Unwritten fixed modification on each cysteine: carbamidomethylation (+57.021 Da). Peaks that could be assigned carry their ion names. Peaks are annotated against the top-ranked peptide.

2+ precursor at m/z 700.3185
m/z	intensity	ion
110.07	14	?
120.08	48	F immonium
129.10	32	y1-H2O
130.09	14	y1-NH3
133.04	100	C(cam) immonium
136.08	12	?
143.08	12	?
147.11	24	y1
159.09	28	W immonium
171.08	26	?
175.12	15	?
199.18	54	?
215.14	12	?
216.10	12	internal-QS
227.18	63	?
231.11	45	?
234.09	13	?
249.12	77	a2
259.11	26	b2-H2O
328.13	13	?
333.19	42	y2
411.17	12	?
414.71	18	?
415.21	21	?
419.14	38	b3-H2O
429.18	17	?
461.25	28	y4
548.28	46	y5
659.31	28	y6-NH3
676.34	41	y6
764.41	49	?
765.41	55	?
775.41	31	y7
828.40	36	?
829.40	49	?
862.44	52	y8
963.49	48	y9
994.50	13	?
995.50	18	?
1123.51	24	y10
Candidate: EFCTSVQSGAWK
Conf.: 99%
Other contenders: n/a
Chemical formula: C61H90N16O20S
Protein: Glucose-6-phosphate isomerase (DPMN_173383, A0A9D4E2K9)
Location: 136-147
Species: Dreissena polymorpha
Observed mass: 1398.622 Da
Order not fixed by the main ion series: E1-F2, G9-A10

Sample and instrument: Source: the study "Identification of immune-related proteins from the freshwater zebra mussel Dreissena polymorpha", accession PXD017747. Sampled organism(s): Dreissena polymorpha. Proteins were proteolysed with trypsin. Which instrument? Q Exactive HF.